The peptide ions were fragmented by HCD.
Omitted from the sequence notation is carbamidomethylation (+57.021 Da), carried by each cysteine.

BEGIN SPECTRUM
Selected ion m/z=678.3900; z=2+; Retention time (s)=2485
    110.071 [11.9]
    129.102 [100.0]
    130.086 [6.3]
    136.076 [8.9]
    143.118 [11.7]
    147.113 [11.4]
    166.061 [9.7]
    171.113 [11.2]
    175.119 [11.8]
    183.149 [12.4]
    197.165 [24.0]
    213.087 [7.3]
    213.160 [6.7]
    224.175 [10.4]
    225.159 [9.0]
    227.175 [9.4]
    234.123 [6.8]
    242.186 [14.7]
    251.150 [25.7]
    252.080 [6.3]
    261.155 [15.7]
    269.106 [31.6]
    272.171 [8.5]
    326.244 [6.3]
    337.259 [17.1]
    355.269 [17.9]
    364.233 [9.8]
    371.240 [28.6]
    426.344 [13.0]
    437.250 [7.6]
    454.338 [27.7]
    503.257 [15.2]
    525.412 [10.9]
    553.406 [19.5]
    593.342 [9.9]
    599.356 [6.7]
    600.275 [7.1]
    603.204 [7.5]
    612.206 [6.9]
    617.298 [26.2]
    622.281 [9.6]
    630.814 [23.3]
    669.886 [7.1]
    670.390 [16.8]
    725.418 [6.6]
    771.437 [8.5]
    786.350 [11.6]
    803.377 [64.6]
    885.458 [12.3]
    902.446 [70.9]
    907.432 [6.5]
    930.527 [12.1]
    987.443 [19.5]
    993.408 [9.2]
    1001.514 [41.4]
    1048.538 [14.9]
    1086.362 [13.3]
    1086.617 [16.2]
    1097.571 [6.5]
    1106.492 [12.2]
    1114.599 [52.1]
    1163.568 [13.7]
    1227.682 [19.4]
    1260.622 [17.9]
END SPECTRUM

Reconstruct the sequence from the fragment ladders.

Precursor m/z 678.3900, charge 2+, neutral mass 1354.765 Da.

y ions, from the C-terminus, starting at water plus a proton (19.018):
y1 147.113: +128.095 = K
y2 261.155: +114.042 = N
y4 503.257: +242.102 = a mass that would fit N + Q
y5 617.298: +114.041 = N
y6 803.377: +186.079 = W
y7 902.446: +99.069 = V
y8 1001.514: +99.068 = V
y9 1114.599: +113.085 = L/I
y10 1227.682: +113.083 = L/I
From the last y ion to the whole peptide (MH+): 128.09 = K

In the b series, reading runs from the N-terminus and begins at a proton (1.007):
b2 242.186: +241.179 = a mass that would fit K + L/I
b3 355.269: +113.083 = L/I
b4 454.338: +99.069 = V
b5 553.406: +99.068 = V

Result: KLLVVWN{242.102}NK, incomplete where a mass is shown. Mass does not tell L from I, so L stands for either.

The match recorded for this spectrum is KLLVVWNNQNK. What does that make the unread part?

242.102 Da is NQ, whose residues add up to 242.102.
The whole peptide comes to 1354.772 Da, against 1354.765 measured.

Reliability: confident, 99%
Identified fragments:
m/z 129.102: y1-H2O
m/z 130.086: y1-NH3
m/z 147.113: y1
m/z 213.160: int LV
m/z 224.175: b2-H2O
m/z 225.159: b2-NH3
m/z 227.175: int LL
m/z 242.186: b2
m/z 261.155: y2
m/z 326.244: int LLV
m/z 337.259: b3-H2O
m/z 355.269: b3
m/z 426.344: a4
m/z 454.338: b4
m/z 503.257: y4
m/z 525.412: a5
m/z 553.406: b5
m/z 600.275: y5-NH3
m/z 617.298: y5
m/z 786.350: y6-NH3
m/z 803.377: y6
m/z 902.446: y7
m/z 1001.514: y8
m/z 1097.571: y9-NH3
m/z 1114.599: y9
m/z 1227.682: y10
Probable co-eluting peptide: PPDYNTALDVPR/2 at m/z 679.34, with y1 175.119, y2 272.171, y3 371.240, y6 670.390, y7 771.437, b9 987.443, y9 1048.538, y10 1163.568, y11 1260.622